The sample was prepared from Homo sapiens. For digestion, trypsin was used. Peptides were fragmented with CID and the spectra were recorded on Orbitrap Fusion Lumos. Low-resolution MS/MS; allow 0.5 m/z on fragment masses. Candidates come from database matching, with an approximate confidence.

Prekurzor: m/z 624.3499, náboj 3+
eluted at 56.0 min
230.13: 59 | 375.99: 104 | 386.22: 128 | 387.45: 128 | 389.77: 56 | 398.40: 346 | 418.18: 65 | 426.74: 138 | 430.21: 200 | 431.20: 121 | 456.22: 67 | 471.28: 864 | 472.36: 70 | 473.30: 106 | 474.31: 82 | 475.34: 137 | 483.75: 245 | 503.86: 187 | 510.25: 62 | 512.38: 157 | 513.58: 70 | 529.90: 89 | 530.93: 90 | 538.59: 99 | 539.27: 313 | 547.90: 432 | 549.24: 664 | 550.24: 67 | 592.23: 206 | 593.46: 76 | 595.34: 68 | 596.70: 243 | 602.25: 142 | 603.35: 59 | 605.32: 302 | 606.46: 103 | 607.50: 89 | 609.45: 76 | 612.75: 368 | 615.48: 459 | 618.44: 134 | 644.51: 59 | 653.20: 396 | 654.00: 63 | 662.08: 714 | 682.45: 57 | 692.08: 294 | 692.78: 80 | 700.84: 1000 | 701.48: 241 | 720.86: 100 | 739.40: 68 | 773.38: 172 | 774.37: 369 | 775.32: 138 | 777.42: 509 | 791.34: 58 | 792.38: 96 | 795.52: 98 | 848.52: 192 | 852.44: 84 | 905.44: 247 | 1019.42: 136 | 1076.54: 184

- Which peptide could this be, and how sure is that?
  LK(+229.16)PNLGNGADLPNYR, 99%

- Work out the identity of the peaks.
  398.40: b5^2
426.74: b6^2
471.28: b2
472.36: b2 iso1
483.75: b7^2
510.25: y9^2
512.38: b8^2
529.90: y10-18^2
547.90: b9^2
549.24: y4
550.24: y4 iso1
595.34: y11^2
605.32: b10^2
618.44: precursor-18^3
662.08: b11^2
682.45: b4
700.84: y13^2
777.42: y6
795.52: b5
848.52: y7
852.44: b6
905.44: y8
1019.42: y9
1076.54: y10

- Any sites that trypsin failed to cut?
  No.

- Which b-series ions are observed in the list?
  b2, b4, b5, b6, b7, b8, b9, b10 and b11.